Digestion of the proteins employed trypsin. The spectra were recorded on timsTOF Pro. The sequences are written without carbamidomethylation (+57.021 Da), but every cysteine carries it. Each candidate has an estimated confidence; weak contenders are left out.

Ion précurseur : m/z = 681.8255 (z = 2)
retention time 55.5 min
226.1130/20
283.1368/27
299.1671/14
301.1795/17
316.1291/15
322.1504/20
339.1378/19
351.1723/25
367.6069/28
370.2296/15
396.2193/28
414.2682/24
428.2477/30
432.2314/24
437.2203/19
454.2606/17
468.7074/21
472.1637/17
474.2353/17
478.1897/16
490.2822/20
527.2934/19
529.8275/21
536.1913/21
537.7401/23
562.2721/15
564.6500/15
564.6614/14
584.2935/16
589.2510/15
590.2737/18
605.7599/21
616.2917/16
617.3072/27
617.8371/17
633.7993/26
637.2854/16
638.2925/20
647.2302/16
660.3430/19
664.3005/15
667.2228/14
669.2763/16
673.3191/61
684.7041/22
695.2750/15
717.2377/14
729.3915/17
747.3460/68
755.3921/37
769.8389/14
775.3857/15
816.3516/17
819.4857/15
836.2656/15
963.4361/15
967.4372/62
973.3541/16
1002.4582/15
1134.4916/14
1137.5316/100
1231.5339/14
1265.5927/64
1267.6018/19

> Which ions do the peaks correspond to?
b2 226.1130, b3 283.1368, int QGL 299.1671, b4 396.2193, y3 432.2314, precursor-NH3++ 673.3191, y5 747.3460, y7 967.4372, b9 1002.4582, y9 1137.5316, y10 1265.5927

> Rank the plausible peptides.
PQGLGYWEAWR, 0.99

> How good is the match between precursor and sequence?
A theoretical m/z of 681.8331 puts the error at -11.2 ppm.